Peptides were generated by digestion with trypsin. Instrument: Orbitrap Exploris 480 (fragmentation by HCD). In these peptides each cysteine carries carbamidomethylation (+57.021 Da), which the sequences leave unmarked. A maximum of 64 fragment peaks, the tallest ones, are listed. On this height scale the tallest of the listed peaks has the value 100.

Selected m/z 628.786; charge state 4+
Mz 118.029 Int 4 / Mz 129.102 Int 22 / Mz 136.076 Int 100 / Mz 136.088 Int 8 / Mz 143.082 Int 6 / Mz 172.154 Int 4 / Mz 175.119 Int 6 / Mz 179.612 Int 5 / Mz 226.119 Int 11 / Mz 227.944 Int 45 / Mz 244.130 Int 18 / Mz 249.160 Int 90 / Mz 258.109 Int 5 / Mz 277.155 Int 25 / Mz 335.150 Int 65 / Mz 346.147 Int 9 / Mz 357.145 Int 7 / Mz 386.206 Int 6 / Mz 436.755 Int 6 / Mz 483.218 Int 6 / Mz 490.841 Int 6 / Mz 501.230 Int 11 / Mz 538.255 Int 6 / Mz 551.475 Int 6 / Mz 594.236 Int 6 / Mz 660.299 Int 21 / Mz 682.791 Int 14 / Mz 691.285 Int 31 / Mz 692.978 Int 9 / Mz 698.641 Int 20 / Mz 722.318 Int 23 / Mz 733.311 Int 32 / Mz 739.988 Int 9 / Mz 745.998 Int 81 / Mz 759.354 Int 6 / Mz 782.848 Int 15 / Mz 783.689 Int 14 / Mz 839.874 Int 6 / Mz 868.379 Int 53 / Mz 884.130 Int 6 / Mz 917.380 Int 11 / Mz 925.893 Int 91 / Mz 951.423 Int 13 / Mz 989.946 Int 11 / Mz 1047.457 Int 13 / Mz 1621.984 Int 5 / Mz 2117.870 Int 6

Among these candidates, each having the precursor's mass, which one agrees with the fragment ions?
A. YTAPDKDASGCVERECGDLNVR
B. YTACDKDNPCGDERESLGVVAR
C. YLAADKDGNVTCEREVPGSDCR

The answer is C, YLAADKDGNVTCEREVPGSDCR. b and y ions matched in the spectrum: 2 for A, 2 for B and 20 for C.

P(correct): 99%
Annotated peaks: y1 175.119; y2 335.150; y5 594.236; y6 691.285; y6++ 346.147; y9++ 538.255; y11++ 682.791; y12++ 733.311; y13++ 782.848; y14++ 839.874; y15++ 868.379; y16++ 925.893; y17++ 989.946; y17+++ 660.299; y18++ 1047.457; y18+++ 698.641; y19+++ 722.318; y20+++ 745.998; y21+++ 783.689; b2 277.155; y16-NH3++ 917.380; a2 249.160; internal-AA 143.082; internal-DK 244.130; internal-AAD 258.109; internal-PGSD 357.145; internal-AADK 386.206; Imm-Y 136.076